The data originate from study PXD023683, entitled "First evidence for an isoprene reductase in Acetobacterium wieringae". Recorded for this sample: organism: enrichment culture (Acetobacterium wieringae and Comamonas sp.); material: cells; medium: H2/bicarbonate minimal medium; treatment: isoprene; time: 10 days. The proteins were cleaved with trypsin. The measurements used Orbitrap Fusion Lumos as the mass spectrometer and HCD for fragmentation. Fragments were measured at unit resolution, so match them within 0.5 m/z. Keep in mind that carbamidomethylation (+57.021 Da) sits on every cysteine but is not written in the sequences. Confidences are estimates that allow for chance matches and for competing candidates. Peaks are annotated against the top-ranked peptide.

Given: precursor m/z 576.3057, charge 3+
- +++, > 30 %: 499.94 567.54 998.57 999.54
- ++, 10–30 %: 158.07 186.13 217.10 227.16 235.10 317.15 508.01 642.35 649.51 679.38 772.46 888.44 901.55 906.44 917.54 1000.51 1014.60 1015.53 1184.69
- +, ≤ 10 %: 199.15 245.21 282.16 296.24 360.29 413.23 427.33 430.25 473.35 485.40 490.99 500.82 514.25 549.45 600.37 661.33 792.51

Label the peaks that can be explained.
y4	485.40
y5 +D	600.37
y7 +GD	772.46
y8 +E	901.55
y9 +P	998.57
y9 2+	499.94
y10 2+ +V	549.45
y11 +S	1184.69
y12 2+ +L	649.51
b2 +NA	186.13
b3 +M	317.15
b4 +I	430.25
y9-H2O 2+	490.99
b4-NH3	413.23
a2	158.07
y9 iso1	999.54

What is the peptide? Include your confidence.
NAMILSVPEGDDKPLK (almost certain, 99%)

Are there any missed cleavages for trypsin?
Count: 0.